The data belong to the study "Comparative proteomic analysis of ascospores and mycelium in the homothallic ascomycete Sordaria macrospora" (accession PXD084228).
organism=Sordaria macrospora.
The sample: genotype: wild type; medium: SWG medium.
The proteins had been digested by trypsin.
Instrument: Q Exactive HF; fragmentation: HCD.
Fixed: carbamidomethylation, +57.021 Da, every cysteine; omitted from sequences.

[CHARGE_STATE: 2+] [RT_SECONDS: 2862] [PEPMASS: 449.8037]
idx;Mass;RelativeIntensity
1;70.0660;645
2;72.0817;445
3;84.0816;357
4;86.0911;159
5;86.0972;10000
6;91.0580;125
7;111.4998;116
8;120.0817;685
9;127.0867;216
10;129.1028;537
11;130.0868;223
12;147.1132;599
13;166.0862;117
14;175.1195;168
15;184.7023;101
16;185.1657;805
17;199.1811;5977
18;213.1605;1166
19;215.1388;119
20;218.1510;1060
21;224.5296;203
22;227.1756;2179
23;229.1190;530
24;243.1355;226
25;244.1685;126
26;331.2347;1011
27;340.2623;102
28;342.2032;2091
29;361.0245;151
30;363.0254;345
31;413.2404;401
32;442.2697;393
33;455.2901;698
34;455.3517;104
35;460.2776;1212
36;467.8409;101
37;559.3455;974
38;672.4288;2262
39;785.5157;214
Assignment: LLLVELAK [secure, 99%]
PTMs: none
Calculated mass: 897.5899 Da
Marked peaks: 147.1132 [y1]; 218.1510 [y2]; 331.2347 [y3]; 460.2776 [y4]; 559.3455 [y5]; 672.4288 [y6]; 785.5157 [y7]; 227.1756 [b2]; 340.2623 [b3]; 129.1028 [y1-H2O]; 130.0868 [y1-NH3]; 442.2697 [y4-H2O]; 199.1811 [a2]; 185.1657 [internal-LV-CO]; 213.1605 [internal-LV]; 215.1388 [internal-EL-CO]; 229.1190 [internal-VE]; 243.1355 [internal-EL]; 342.2032 [internal-LVE]; 413.2404 [internal-VELA]; 455.2901 [internal-LLVE]; 72.0817 [imm(V)]; 84.0816 [imm(K-NH3)]; 86.0972 [imm(L/I)]